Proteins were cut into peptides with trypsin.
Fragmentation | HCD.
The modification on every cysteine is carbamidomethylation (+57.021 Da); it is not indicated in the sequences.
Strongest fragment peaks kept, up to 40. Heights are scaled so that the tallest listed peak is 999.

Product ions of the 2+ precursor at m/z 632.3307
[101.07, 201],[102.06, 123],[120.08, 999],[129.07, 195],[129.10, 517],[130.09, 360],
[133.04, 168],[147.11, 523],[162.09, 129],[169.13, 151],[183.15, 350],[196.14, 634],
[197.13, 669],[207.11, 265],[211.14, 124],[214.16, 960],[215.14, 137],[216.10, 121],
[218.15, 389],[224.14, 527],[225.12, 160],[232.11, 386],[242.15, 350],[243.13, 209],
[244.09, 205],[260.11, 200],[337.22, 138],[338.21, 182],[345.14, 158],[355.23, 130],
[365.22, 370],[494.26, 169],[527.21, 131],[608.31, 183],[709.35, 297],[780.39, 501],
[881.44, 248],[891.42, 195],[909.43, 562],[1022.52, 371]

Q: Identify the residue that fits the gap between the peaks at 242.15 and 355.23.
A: Gap: 113.08 | Match: leucine or isoleucine (L/I) | Residue mass: 113.08

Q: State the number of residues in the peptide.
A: It contains 11 residues.

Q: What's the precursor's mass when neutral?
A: M = (m/z − 1.00728) × 2 = 1262.647 Da.

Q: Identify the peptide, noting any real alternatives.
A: {"QLIEATNEFAK": "almost certain, 99%"}

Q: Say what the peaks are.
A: a1+ 101.07; immonium E 102.06; immonium F 120.08; y1-H2O+ 129.10; y1-NH3+ 130.09; y1+ 147.11; a2+ 214.16; internal IE-CO 215.14; internal TN 216.10; y2+ 218.15; b2-H2O+ 224.14; b2-NH3+ 225.12; b2+ 242.15; internal IE 243.13; internal NE 244.09; b3-H2O+ 337.22; b3-NH3+ 338.21; internal TNE 345.14; b3+ 355.23; y3+ 365.22; y4+ 494.26; y5+ 608.31; y6+ 709.35; y7+ 780.39; b8-H2O+ 881.44; y8-H2O+ 891.42; y8+ 909.43; y9+ 1022.52